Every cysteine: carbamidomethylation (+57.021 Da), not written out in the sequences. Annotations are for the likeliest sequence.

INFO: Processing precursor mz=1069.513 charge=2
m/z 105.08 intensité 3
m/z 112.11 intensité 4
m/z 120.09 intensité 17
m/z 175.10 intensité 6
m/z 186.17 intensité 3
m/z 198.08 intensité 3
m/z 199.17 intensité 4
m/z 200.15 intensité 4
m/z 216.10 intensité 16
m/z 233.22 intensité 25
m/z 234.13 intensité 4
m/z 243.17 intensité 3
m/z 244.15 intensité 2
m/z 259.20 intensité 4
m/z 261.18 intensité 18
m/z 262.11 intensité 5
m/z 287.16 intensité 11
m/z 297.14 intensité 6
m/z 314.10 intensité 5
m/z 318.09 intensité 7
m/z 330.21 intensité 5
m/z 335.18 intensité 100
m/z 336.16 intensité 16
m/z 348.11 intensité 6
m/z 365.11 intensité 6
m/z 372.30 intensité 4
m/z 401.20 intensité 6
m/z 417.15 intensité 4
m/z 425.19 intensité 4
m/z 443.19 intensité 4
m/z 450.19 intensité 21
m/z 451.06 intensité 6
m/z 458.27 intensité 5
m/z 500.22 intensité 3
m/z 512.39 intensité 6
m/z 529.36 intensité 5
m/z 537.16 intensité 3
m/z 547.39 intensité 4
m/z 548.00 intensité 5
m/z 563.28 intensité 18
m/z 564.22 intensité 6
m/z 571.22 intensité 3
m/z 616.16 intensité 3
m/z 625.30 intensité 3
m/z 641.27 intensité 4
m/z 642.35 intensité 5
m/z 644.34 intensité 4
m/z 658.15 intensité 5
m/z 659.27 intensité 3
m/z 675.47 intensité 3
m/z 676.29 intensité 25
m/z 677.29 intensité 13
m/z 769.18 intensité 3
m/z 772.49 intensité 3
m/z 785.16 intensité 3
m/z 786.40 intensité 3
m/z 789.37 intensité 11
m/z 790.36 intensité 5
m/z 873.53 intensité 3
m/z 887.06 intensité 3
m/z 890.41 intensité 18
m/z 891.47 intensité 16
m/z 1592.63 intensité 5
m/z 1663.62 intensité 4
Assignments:
y1: 175.10
a2: 233.22
b2-H2O: 243.17
b2: 261.18
y2-NH3: 318.09
b3-H2O: 330.21
y2: 335.18
b3: 348.11
y3: 450.19
y3 13C: 451.06
b4-H2O: 458.27
b5-H2O: 529.36
b5: 547.39
y4: 563.28
y4 13C: 564.22
b6-NH3: 644.34
y5: 676.29
y5 13C: 677.29
b7 or y6: 789.37
y7-NH3: 873.53
y7: 890.41
Peptide matches:
- FLSQANQEQSDTILLDCR [almost certain]
PTMs: only the fixed ones; Theoretical neutral mass: 2137.0110 Da; Residues whose order the peaks leave open: F1-L2, Q4-A5, N6-D11, T12-I13

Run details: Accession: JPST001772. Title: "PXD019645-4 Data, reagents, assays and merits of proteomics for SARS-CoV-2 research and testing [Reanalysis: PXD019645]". The digesting enzyme was trypsin. For these measurements the instrument was Orbitrap Fusion Lumos. Fragment m/z values are accurate only to about 0.5.